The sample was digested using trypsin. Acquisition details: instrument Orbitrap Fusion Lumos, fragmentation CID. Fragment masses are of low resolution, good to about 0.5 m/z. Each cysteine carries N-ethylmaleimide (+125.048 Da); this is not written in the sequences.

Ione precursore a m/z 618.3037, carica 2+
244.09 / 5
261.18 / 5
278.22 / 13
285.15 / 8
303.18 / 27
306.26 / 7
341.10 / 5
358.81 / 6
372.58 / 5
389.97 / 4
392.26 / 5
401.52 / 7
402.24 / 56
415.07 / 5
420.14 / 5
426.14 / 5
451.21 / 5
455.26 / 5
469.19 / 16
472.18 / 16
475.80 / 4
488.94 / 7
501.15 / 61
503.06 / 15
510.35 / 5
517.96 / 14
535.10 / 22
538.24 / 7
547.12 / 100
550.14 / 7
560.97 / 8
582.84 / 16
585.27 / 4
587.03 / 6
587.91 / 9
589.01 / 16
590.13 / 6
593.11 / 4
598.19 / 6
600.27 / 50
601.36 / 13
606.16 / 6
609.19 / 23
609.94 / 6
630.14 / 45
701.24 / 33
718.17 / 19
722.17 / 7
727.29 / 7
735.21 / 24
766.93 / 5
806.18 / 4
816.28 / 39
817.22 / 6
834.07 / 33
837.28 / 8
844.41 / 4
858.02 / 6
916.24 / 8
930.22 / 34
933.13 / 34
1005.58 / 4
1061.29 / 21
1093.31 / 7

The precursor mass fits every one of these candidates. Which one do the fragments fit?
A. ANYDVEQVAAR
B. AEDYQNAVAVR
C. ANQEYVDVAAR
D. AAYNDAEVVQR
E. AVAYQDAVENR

D
Looking at matched b and y ions, we get 2 for A, 3 for B, 4 for C, 18 for D and 3 for E.

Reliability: 0.99
What each peak is:
mz,ion
278.22,a3
285.15,y2-H2O
303.18,y2
402.24,y3
420.14,b4
501.15,y4
517.96,b5-NH3
535.10,b5
547.12,y9²⁺
582.84,y10²⁺
587.91,b6-H2O
589.01,b6-NH3
590.13,b6-NH3 iso1
606.16,b6
609.19,prec-H2O²⁺
630.14,y5
701.24,y6
718.17,b7-NH3
735.21,b7
806.18,a8
816.28,y7
834.07,b8
916.24,b9-NH3
930.22,y8
933.13,b9
1061.29,b10
1093.31,y9